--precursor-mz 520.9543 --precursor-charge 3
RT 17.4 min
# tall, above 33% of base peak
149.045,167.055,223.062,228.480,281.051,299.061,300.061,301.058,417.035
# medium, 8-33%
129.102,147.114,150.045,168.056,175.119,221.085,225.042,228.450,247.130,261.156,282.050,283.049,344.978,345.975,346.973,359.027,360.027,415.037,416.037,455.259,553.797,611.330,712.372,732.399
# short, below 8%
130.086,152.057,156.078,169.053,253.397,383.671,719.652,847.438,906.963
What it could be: {"KPQTPPTVTNHVGGK": 0.90}
PTMs: none
Chemical formula: C68H113N21O21
Mass error: -0.6 ppm
Backbone bonds with an ion: 5 of 14
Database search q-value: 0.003
Species: Homo sapiens
Observed mass: 1559.841 Da
Residues the ladder does not order: K1-T4, P5-V8, N10-V12
Explained peaks: 129.102 y1-H2O+, 130.086 y1-NH3+, 147.114 y1+, 261.156 y3+, 455.259 b4+, 553.797 y11++, 611.330 y6+, 712.372 y7+, 732.399 b7-H2O+

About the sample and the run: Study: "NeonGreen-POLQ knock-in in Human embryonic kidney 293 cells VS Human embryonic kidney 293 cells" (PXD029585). Material from Homo sapiens was analysed. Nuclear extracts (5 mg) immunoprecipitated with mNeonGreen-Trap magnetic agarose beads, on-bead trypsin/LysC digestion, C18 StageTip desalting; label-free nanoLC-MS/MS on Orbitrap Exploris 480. Conditions of this sample: strain: HEK-293T; material: nuclear extract; extract: mNeonGreen-Trap immunoprecipitation. Digestion enzyme: trypsin. Run on Orbitrap Exploris 480, fragmented with HCD.